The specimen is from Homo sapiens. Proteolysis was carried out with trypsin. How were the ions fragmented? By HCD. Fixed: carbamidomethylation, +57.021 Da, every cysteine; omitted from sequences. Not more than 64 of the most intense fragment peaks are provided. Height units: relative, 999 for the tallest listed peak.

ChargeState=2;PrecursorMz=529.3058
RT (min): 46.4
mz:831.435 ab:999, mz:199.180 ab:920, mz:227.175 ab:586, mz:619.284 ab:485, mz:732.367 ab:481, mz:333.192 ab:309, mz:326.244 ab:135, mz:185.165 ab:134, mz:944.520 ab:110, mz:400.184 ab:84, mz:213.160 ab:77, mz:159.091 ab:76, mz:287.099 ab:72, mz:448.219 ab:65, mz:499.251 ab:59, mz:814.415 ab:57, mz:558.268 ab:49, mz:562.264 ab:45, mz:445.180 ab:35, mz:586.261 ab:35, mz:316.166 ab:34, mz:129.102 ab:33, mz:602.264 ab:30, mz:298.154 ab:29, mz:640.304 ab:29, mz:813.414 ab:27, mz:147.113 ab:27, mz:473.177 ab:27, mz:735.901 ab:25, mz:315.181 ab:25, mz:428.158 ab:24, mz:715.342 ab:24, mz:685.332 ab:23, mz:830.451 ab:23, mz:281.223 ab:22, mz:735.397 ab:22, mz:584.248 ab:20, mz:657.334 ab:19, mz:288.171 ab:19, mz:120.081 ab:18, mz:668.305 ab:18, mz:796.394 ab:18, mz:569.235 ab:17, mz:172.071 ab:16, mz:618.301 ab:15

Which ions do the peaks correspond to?
y1+ = 147.113; y2+ = 333.192; y3+ = 448.219; y4+ = 562.264; y5+ = 619.284; y6+ = 732.367; y7+ = 831.435; y8+ = 944.520; b2+ = 227.175; b3+ = 326.244; y1-H2O+ = 129.102; y2-H2O+ = 315.181; y2-NH3+ = 316.166; y6-NH3+ = 715.342; y7-NH3+ = 814.415; a2+ = 199.180; internal-GN = 172.071; internal-IV-CO = 185.165; internal-IV = 213.160; internal-GNN[Deamidated] = 287.099; internal-LGNN[Deamidated] = 400.184; internal-GNN[Deamidated]W = 473.177; immonium W = 159.091

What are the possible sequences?
IIVLGNN[Deamidated]WK
How sure: 99%

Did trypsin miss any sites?
None present.